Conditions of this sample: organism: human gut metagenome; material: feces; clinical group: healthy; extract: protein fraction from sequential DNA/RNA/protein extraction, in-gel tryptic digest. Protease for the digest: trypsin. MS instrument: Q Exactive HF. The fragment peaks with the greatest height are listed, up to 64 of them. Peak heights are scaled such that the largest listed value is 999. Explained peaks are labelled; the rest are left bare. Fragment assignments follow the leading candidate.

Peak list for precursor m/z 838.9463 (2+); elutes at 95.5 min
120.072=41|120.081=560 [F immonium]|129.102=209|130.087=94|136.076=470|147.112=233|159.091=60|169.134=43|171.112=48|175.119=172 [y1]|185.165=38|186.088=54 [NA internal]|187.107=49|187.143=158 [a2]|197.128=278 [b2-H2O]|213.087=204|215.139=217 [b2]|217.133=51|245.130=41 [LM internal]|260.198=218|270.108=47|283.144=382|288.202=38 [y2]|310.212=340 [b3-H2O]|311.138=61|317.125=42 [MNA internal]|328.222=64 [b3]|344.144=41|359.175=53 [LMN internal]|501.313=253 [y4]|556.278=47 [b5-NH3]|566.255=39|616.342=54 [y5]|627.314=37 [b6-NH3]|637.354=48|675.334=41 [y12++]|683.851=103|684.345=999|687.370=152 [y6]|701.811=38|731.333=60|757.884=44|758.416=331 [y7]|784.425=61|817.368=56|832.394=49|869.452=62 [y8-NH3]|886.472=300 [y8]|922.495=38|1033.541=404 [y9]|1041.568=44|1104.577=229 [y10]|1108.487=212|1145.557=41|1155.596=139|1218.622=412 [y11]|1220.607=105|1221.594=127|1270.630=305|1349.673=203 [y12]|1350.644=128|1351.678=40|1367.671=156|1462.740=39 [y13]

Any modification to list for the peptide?
Nope.

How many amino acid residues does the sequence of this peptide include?
15 residues in total.

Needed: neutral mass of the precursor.
That works out to 1675.878 Da: (m/z − 1.00728) × 2.

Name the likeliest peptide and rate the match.
ITLMNAFQAADNVLR
How sure: secure

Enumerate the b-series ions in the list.
b2 and b3.

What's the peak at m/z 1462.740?
The peak at m/z 1462.740 is assigned to y13, which represents the last 13 residues (LMNAFQAADNVLR), charge 1+.